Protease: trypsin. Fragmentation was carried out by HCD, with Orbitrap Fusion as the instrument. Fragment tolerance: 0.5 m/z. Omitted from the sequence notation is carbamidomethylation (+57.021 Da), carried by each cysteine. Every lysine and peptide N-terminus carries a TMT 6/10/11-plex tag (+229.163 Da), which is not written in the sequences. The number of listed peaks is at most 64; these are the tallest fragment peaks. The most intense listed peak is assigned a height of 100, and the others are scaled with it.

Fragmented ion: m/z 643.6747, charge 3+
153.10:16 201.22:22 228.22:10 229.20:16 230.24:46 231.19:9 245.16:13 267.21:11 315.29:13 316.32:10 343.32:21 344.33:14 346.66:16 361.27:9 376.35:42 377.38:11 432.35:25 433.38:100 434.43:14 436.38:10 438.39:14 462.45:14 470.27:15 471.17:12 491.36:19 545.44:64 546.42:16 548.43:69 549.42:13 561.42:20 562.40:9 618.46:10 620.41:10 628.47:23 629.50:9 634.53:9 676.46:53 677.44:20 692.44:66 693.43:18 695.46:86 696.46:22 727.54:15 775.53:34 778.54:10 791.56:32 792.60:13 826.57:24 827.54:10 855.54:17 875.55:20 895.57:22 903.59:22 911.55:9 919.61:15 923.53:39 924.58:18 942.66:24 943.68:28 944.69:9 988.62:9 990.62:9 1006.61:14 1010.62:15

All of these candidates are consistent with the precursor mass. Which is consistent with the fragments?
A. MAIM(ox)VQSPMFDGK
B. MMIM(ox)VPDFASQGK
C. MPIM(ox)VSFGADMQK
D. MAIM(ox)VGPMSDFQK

Candidate A, MAIM(ox)VQSPMFDGK. Tally of matched b and y ions: 15 for A, 5 for B, 2 for C and 6 for D.

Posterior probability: 98%
Annotation: 361.27 is b1 | 376.35 is y1 | 377.38 is y1 13C | 432.35 is b2 | 433.38 is y2 | 434.43 is y2 13C | 462.45 is y6²⁺ | 545.44 is b3 | 546.42 is b3 13C | 548.43 is y3 | 549.42 is y3 13C | 692.44 is b4 | 693.43 is b4 13C | 695.46 is y4 | 696.46 is y4 13C | 791.56 is b5 | 792.60 is b5 13C | 826.57 is y5 | 827.54 is y5 13C | 919.61 is b6 | 923.53 is y6 | 924.58 is y6 13C | 988.62 is b7-H2O | 1006.61 is b7 | 1010.62 is y7